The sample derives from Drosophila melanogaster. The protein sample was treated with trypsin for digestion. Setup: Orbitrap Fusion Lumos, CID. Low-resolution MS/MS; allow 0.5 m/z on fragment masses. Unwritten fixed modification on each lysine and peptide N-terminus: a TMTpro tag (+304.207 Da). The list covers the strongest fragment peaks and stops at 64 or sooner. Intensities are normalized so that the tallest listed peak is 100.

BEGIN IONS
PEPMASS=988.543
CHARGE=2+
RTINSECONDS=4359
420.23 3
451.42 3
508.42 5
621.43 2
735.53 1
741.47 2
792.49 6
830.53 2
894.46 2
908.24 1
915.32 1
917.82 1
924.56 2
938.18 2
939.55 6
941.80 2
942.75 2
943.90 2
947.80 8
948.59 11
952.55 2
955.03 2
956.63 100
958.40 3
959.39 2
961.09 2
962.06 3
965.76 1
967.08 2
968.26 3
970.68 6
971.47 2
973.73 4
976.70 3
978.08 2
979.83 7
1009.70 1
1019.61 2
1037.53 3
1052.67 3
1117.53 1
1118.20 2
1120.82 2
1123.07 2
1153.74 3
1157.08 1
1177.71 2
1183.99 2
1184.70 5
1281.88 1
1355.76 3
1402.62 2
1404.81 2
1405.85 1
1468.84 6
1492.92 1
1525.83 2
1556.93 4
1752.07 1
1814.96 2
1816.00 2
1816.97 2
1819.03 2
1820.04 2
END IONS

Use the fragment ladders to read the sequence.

Neutral mass 1975.071 Da (precursor m/z 988.543, 2+).

From the C-terminus, the y series, with water plus one proton (19.018) as its origin:
y1 451.42: +432.40 = K(+304.21)
y2 508.42: +57.00 = G
y4 735.53: +227.11 = a gap that may be A + R, or L/I + N, or Q + V (this step gives no order)
y5 792.49: +56.96 = G
y6 939.55: +147.06 = F
y7 1052.67: +113.12 = L/I
y8 1153.74: +101.07 = T
y(n) 1556.93: +403.19 = residues left unassigned
Final y -> MH+: 419.15 = D with the terminal +304.21

Take a proton (1.007) as the start and read the b series from the N-terminus:
b1 420.23: +419.22 = D with the terminal +304.21
b(n) 924.56: +504.33 = residues left unassigned
b(n) 1037.53: +112.97 = L/I
b(n) 1184.70: +147.17 = F
b(n) 1355.76: +171.06 = a gap that may be G + N (this step gives no order)
b(n) 1468.84: +113.08 = L/I
b(n) 1525.83: +56.99 = G
Gap from the last b ion to MH+ - H2O: 432.24 = K(+304.21)

b 1355.76 plus y 735.53 differs from the neutral mass plus two protons by 114.20 = N

Sequence with mass gaps: D{403.19}TLFGNLGK. Leu and Ile weigh the same, so both are written L.

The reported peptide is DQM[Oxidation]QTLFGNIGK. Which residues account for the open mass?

QM[Oxidation]Q weighs 403.153, for the gap of 403.19.
The whole peptide comes to 1975.069 Da, against 1975.071 measured.

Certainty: firm, 99%
Fragment matches: 451.42 [y1]; 508.42 [y2]; 735.53 [y4]; 792.49 [y5]; 939.55 [y6]; 1052.67 [y7]; 1153.74 [y8]; 1556.93 [y11]; 420.23 [b1]; 924.56 [b5]; 1037.53 [b6]; 1184.70 [b7]; 1355.76 [b9]; 1468.84 [b10]; 1525.83 [b11]; 1019.61 [b6-H2O]; 979.83 [precursor-H2O++]